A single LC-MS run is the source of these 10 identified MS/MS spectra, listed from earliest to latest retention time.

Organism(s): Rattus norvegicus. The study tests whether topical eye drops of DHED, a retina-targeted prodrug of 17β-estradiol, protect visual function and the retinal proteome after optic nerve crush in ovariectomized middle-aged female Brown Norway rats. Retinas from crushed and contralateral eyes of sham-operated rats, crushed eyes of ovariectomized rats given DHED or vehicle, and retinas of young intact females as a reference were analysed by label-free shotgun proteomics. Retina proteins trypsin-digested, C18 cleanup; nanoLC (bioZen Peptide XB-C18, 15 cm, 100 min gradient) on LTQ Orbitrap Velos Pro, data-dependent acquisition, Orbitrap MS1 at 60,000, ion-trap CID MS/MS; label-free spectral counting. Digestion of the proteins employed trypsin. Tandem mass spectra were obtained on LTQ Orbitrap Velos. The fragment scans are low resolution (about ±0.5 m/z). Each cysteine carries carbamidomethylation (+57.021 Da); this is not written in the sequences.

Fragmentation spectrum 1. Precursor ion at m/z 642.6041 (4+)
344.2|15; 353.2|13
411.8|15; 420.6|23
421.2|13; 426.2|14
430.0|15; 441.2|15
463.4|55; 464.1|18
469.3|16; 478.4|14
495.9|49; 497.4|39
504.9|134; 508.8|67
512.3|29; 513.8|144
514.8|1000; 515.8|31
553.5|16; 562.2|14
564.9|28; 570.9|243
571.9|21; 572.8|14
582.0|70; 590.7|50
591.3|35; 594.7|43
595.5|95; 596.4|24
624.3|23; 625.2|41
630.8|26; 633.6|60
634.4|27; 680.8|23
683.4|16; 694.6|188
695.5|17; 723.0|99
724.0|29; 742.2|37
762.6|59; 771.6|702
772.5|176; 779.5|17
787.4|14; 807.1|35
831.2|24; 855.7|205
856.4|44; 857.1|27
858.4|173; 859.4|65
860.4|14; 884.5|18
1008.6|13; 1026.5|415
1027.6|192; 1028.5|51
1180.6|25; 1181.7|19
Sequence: GKGTPSTGTAPAPGPTPVPASVPRPAAK
Confidence: good
Mass error: +0.2 ppm | Intensity explained: 72% | Taxon: Rattus norvegicus
Peaks accounted for: 497.4 -> y10++ | 595.5 -> y12++ | 694.6 -> y14++ | 723.0 -> y15++ | 771.6 -> y16++ | 514.8 -> y16+++ | 807.1 -> y17++ | 855.7 -> y18++ | 570.9 -> y18+++ | 858.4 -> b10 | 1026.5 -> b12 | 513.8 -> b12++ | 1180.6 -> b14 | 504.9 -> b12-H2O++ | 859.4 -> b10 isotope | 1027.6 -> b12 isotope | 1181.7 -> b14 isotope

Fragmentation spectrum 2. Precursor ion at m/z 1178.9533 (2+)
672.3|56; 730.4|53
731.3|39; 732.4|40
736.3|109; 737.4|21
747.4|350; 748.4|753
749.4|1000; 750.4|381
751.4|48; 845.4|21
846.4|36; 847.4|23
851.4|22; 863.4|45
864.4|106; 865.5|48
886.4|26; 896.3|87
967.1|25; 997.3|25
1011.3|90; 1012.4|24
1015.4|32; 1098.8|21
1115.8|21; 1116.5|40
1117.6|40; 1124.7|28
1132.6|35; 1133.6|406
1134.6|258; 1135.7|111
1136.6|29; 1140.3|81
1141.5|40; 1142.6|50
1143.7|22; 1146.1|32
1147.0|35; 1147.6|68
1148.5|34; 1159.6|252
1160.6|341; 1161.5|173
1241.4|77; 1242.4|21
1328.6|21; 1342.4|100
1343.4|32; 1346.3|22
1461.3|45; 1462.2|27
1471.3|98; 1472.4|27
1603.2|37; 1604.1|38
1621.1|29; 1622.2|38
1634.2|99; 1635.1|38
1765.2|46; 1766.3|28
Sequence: GDFSGQMYETTEDCPSTM[+15.9949]ER
Confidence: good
Mass error: -0.4 ppm | Intensity explained: 12% | Taxon: Rattus norvegicus
Peaks accounted for: 736.3 -> y6 | 896.3 -> y7 | 1011.3 -> y8 | 1140.3 -> y9 | 1241.4 -> y10 | 1342.4 -> y11 | 1015.4 -> b9 | 1116.5 -> b10 | 1346.3 -> b12 | 997.3 -> b9-H2O | 737.4 -> y6 isotope | 1012.4 -> y8 isotope | 1242.4 -> y10 isotope | 1343.4 -> y11 isotope

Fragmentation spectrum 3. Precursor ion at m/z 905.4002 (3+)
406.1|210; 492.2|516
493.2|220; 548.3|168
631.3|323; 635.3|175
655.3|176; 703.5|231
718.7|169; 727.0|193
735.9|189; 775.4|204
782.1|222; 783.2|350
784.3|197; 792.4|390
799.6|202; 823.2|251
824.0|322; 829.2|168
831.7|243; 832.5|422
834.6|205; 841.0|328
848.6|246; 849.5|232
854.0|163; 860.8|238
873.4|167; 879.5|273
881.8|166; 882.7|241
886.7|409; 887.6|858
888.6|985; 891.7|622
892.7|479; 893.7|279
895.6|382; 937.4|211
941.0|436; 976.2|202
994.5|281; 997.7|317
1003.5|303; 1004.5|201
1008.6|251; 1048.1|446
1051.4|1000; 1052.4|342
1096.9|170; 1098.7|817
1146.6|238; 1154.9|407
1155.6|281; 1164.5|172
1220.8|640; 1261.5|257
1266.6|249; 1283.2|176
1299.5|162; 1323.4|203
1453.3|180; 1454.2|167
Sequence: NCMLTTLCCGKNPLGDDEASATASK
Confidence: firm
Mass error: -1.0 ppm | Intensity explained: 36% | Taxon: Rattus norvegicus
Peaks accounted for: 635.3 -> y7 | 879.5 -> y9 | 1051.4 -> y11 | 1164.5 -> y12 | 1261.5 -> y13 | 631.3 -> y13++ | 941.0 -> y18++ | 997.7 -> y19++ | 1048.1 -> y20++ | 1098.7 -> y21++ | 1220.8 -> y23++ | 834.6 -> b7 | 832.5 -> b14++ | 976.2 -> b17++ | 406.1 -> b3 or y4 | 860.8 -> y17++ or b15++ | 994.5 -> y10 or b8 | 1154.9 -> b21++ or y22++ | 1052.4 -> y11 isotope

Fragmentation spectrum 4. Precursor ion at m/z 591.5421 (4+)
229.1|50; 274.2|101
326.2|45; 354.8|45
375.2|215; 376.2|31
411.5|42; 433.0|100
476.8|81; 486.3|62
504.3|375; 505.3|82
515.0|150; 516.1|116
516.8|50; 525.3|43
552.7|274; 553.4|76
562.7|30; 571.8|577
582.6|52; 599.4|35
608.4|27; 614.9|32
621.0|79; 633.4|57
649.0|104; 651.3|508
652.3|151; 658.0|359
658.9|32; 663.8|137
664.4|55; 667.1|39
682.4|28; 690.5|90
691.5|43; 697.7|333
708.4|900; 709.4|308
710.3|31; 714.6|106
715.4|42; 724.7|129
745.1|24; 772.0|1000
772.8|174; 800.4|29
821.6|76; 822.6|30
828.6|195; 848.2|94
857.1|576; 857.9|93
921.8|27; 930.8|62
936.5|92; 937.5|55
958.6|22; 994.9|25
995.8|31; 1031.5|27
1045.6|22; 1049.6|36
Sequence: RHEFTAECPSVLDLGFETVR
Confidence: firm
Mass error: +0.7 ppm | Intensity explained: 82% | Taxon: Rattus norvegicus
Peaks accounted for: 274.2 -> y2 | 375.2 -> y3 | 504.3 -> y4 | 651.3 -> y5 | 326.2 -> y5++ | 708.4 -> y6 | 354.8 -> y6++ | 821.6 -> y7 | 936.5 -> y8 | 1049.6 -> y9 | 525.3 -> y9++ | 667.1 -> y12++ | 608.4 -> b10++ | 658.0 -> b11++ | 714.6 -> b12++ | 476.8 -> b12+++ | 772.0 -> b13++ | 515.0 -> b13+++ | 828.6 -> b14++ | 552.7 -> b14+++ | 857.1 -> b15++ | 571.8 -> b15+++ | 994.9 -> b17++ | 663.8 -> b17+++ | 1045.6 -> b18++ | 697.7 -> b18+++ | 486.3 -> y4-H2O | 633.4 -> y5-H2O | 649.0 -> b11-H2O++ | 848.2 -> b15-H2O++ | 376.2 -> y3 isotope | 505.3 -> y4 isotope | 652.3 -> y5 isotope | 709.4 -> y6 isotope | 822.6 -> y7 isotope | 937.5 -> y8 isotope

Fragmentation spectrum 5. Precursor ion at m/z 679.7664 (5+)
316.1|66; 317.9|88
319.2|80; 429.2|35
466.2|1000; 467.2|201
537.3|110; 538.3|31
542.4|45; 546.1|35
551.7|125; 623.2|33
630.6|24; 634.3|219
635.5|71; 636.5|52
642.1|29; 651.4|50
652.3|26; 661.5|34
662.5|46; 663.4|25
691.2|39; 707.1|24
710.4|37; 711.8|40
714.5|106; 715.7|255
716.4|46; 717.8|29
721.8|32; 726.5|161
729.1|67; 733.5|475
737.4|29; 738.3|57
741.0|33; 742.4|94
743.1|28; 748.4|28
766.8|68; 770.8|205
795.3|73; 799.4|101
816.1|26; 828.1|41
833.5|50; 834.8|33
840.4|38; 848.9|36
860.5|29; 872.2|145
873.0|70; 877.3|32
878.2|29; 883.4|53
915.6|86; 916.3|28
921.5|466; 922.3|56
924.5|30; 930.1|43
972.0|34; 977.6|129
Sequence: SDILLSLRPLHIDGPDHKLHLFENPAFSGR
Confidence: good
Mass error: +0.3 ppm | Intensity explained: 49% | Taxon: Rattus norvegicus
Peaks accounted for: 319.2 -> y3 | 466.2 -> y4 | 537.3 -> y5 | 634.3 -> y6 | 317.9 -> y6++ | 748.4 -> y7 | 877.3 -> y8 | 316.1 -> b3 | 429.2 -> b4 | 542.4 -> b5 | 742.4 -> b7 | 872.2 -> b16++ | 921.5 -> b24+++ | 977.6 -> b9-H2O | 714.5 -> a7 | 467.2 -> y4 isotope | 538.3 -> y5 isotope

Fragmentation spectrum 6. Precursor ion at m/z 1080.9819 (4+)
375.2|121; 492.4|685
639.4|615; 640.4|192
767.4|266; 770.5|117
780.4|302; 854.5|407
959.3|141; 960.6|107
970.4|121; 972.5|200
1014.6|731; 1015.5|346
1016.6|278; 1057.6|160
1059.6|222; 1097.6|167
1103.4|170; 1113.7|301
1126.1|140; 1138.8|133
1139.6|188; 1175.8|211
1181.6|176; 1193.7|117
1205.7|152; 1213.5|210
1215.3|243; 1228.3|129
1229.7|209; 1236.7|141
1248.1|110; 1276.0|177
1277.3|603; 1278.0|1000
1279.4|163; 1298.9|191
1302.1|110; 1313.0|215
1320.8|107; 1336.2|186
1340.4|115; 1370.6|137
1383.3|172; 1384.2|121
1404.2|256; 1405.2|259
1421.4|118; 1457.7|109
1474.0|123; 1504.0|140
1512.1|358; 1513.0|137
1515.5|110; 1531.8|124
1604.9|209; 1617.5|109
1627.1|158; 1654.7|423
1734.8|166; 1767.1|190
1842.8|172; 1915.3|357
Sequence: GELSDDYPSLQAMGWDGTEVGSFHVQSGAWVCSQFPGYR
Confidence: good
Mass error: +0.7 ppm | Intensity explained: 47% | Taxon: Rattus norvegicus
Peaks accounted for: 492.4 -> y4 | 639.4 -> y5 | 767.4 -> y6 | 854.5 -> y7 | 1014.6 -> y8 | 1113.7 -> y9 | 1370.6 -> y11 | 1336.2 -> y24++ | 1457.7 -> y26++ | 972.5 -> y26+++ | 1181.6 -> y32+++ | 780.4 -> b7 | 1205.7 -> b11 | 1340.4 -> b25++ | 1404.2 -> b26++ | 1512.1 -> b29++ | 1604.9 -> b30++ | 1654.7 -> b31++ | 1915.3 -> b35++ | 1059.6 -> b10-H2O | 1139.6 -> b22-H2O++ | 640.4 -> y5 isotope | 1015.5 -> y8 isotope

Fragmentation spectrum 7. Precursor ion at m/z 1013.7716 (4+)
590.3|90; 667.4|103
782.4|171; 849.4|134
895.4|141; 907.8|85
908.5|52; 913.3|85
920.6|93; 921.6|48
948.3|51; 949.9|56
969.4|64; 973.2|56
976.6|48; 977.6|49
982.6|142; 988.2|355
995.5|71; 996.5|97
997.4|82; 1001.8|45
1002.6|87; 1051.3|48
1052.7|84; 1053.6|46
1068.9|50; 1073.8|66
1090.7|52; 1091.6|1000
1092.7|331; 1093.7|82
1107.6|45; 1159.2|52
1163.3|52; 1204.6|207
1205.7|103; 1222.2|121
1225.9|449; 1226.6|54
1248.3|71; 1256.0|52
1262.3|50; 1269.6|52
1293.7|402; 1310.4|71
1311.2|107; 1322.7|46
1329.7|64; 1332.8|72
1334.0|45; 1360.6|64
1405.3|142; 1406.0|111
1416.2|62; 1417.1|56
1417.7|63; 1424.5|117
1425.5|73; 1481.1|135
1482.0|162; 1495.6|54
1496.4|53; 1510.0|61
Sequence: KGEAIGFYSVKPTGSLCASFLTQNYQLPVLDTMFIR
Confidence: good
Mass error: -0.4 ppm | Intensity explained: 49% | Taxon: Rattus norvegicus
Peaks accounted for: 667.4 -> y5 | 782.4 -> y6 | 895.4 -> y7 | 1091.6 -> y9 | 1204.6 -> y10 | 1332.8 -> y11 | 1495.6 -> y12 | 1107.6 -> b21++ | 1222.2 -> b23++ | 1424.5 -> b26++ | 1481.1 -> b27++ | 988.2 -> b27+++ | 1293.7 -> b35+++ | 849.4 -> b8-NH3 | 1417.7 -> b14-H2O | 1092.7 -> y9 isotope | 1205.7 -> y10 isotope

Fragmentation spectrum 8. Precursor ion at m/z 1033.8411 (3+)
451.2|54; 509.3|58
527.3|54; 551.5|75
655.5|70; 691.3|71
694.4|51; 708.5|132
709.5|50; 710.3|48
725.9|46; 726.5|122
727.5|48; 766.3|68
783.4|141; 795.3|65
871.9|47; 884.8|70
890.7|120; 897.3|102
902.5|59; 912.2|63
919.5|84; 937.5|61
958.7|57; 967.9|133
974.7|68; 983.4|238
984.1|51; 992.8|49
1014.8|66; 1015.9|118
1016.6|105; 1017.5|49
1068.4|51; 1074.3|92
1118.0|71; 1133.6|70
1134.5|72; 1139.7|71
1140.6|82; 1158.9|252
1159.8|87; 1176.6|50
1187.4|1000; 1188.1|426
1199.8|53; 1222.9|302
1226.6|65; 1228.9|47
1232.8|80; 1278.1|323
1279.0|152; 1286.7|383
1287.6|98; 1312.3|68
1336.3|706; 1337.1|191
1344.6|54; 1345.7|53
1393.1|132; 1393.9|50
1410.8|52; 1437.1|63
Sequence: AENLVESFFEKTEM[+15.9949]AGKIFAGHIANSDK
Confidence: good
Alternatives: AGSVLVQAGPWVGYEQANCKGEQFVFEK selected as M+1 (speculative)
Mass error: -0.1 ppm | Intensity explained: 31% | Taxon: Rattus norvegicus
Peaks accounted for (top candidate): 967.9 -> y18++ | 1222.9 -> y22++ | 1286.7 -> y23++ | 1336.3 -> y24++ | 1393.1 -> y25++ | 527.3 -> b5 | 871.9 -> b15++ | 1158.9 -> b21++ | 766.3 -> y7-H2O | 1278.1 -> y23-H2O++ | 509.3 -> b5-H2O

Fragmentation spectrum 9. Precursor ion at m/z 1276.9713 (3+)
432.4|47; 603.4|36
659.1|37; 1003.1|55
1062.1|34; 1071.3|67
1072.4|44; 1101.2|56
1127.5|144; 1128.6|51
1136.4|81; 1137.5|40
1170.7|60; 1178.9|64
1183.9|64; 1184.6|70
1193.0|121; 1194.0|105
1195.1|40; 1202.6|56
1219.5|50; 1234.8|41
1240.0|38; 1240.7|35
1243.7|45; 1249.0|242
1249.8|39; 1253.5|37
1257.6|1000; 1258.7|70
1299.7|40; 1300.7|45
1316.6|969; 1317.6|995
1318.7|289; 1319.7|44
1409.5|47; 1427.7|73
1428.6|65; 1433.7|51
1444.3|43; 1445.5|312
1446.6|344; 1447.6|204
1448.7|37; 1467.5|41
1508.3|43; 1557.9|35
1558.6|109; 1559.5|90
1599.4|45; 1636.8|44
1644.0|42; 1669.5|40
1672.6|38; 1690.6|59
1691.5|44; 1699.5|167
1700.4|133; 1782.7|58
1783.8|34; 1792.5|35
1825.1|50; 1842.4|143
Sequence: ELSLAGNELKDEGAQLLCESLLEPGCQLESLWVK
Confidence: good
Mass error: -1.1 ppm | Intensity explained: 51% | Taxon: Rattus norvegicus
Peaks accounted for: 1219.5 -> y10 | 1316.6 -> y11 | 1445.5 -> y12 | 1558.6 -> y13 | 1508.3 -> y26++ | 1170.7 -> b11 | 1136.4 -> b21++ | 1599.4 -> b29++ | 1699.5 -> b31++ | 1792.5 -> b32++ | 1842.4 -> b33++ | 1202.6 -> y10-NH3 | 1409.5 -> b14-H2O | 1249.0 -> b23-NH3++ | 1127.5 -> b21-NH3++ or b21-H2O++ | 1317.6 -> y11 isotope | 1446.6 -> y12 isotope | 1559.5 -> y13 isotope

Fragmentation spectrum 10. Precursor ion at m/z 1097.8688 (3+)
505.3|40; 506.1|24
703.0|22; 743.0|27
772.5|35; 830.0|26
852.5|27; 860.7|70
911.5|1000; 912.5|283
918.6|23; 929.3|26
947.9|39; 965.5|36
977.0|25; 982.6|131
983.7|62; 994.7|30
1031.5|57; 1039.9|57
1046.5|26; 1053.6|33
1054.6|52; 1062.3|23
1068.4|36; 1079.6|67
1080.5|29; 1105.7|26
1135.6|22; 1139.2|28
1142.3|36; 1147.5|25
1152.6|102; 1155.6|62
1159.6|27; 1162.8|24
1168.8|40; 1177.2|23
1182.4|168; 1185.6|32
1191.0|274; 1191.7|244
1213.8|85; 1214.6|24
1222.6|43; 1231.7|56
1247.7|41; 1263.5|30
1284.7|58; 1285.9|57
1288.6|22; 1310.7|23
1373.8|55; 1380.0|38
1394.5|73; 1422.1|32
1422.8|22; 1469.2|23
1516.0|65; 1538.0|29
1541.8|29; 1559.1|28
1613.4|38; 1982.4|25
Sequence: FGENHAIM[+15.9949]GVAFTWVM[+15.9949]ALACAAPPLVGWSR
Confidence: good
Mass error: +0.6 ppm | Intensity explained: 47% | Taxon: Rattus norvegicus
Peaks accounted for: 505.3 -> y4 | 911.5 -> y8 | 982.6 -> y9 | 1053.6 -> y10 | 1213.8 -> y11 | 1284.7 -> y12 | 947.9 -> b17++ | 1039.9 -> b19++ | 1155.6 -> b21++ | 1191.0 -> b22++ | 965.5 -> y9-NH3 | 1182.4 -> b22-H2O++ or b22-NH3++ | 983.7 -> y9 isotope